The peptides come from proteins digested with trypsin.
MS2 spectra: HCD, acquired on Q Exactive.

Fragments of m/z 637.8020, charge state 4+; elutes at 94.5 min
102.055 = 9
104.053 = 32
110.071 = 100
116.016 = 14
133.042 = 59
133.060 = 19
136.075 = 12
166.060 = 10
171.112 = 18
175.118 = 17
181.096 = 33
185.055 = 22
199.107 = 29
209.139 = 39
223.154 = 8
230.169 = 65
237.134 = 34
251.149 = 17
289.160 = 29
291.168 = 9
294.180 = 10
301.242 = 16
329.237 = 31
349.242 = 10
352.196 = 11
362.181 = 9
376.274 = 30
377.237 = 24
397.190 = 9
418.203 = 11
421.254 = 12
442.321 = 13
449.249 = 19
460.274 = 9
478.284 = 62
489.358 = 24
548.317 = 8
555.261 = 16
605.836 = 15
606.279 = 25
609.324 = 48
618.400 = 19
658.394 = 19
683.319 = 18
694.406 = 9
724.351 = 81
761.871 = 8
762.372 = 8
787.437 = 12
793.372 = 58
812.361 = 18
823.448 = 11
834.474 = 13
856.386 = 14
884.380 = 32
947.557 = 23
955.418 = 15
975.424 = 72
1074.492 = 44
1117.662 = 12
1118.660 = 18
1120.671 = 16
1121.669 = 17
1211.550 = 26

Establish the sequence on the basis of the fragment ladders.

From precursor m/z 637.8020 and charge 4+, the neutral mass comes to 2547.179 Da.

y series, C-terminal end first, starting from the mass of water plus a proton (19.018):
y1 175.118: +156.100 = R
y2 289.160: +114.042 = N
y3 418.203: +129.043 = E
y4 555.261: +137.058 = H
y5 683.319: +128.058 = Q
y6 812.361: +129.042 = E
y7 975.424: +163.063 = Y
y8 1074.492: +99.068 = V
y9 1211.550: +137.058 = H
Mass difference, last y ion to MH+: 1336.64 = a gap, left open

Reading from the N-terminal end, the b series starts at a proton (1.007):
b1 377.237: +376.230 = F with the terminal +229.16
b2 478.284: +101.047 = T
b3 609.324: +131.040 = M
b4 724.351: +115.027 = D
b5 884.380: +160.029 = C(+57.02)
b6 955.418: +71.038 = A

From b 955.418, y 1211.550 and the neutral mass: 382.23 = a gap, left open

These singly charged ions give only part of the sequence: [+229.1629]-FTMDC[+57.0215]A{382.23}HVYEQHENR.

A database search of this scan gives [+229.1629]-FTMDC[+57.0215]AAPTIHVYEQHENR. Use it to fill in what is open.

The gap of 382.23 is APTI, calculated 382.222.
The peptide's calculated mass is 2547.184 Da.

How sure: high
Matched peaks:
  102.055 immonium E
  104.053 immonium M
  110.071 immonium H
  133.042 immonium C(cam)
  136.075 immonium Y
  171.112 PT-CO internal
  175.118 y1+
  181.096 PT-H2O internal
  199.107 PT internal
  209.139 HV-CO internal
  223.154 IH-CO internal
  230.169 whole tag
  237.134 HV internal
  251.149 IH internal
  289.160 y2+
  349.242 a1+
  352.196 TIH internal
  377.237 b1+
  418.203 y3+
  449.249 PTIH internal
  460.274 b2-H2O+
  478.284 b2+
  548.317 PTIHV internal
  555.261 y4+
  606.279 y9++
  609.324 b3+
  683.319 y5+
  724.351 b4+
  761.871 y12++
  762.372 y12++ iso1
  812.361 y6+
  856.386 a5+
  884.380 b5+
  955.418 b6+
  975.424 y7+
  1074.492 y8+
  1211.550 y9+
Apparently also in the isolation window: [+229.1629]-VLTDELK[+229.1629] (2+), giving y1+ 376.274, b2+ 442.321, y2+ 489.358, y3+ 618.400, b4+ 658.394, b5+ 787.437, y5+ 834.474, y6+ 947.557